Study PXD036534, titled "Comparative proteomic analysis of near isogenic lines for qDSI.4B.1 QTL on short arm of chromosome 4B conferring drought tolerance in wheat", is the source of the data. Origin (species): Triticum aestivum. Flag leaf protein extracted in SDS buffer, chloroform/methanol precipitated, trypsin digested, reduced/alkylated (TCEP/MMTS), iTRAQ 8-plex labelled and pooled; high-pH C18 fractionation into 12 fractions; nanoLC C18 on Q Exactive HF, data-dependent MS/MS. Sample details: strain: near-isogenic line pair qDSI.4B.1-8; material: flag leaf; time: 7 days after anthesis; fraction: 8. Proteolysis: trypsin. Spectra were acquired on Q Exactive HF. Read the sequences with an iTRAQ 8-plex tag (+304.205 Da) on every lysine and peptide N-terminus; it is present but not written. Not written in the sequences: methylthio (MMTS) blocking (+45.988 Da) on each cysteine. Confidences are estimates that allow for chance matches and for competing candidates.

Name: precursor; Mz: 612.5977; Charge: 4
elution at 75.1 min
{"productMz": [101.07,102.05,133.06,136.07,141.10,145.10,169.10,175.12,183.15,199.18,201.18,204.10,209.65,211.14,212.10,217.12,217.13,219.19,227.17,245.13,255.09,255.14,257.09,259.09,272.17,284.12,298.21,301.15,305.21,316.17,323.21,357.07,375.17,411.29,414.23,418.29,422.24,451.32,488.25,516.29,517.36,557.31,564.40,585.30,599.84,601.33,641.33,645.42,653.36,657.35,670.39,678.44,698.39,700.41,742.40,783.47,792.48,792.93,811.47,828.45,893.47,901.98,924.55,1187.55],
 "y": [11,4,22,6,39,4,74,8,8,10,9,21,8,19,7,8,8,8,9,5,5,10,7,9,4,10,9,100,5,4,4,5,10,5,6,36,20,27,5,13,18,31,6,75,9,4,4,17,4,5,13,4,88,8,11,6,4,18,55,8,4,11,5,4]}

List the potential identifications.
LVQFATGIDNIRDAIPFPR (0.99)

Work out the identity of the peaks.
m/z 101.07: Q immonium
m/z 175.12: y1
m/z 255.14: y2-NH3
m/z 272.17: y2
m/z 418.29: b1
m/z 516.29: y4
m/z 517.36: b2
m/z 599.84: y10++
m/z 645.42: b3
m/z 657.35: y11++
m/z 700.41: y6
m/z 742.40: y13++
m/z 792.48: b4
m/z 792.93: y14++
m/z 828.45: y15++
m/z 893.47: y16-NH3++
m/z 901.98: y16++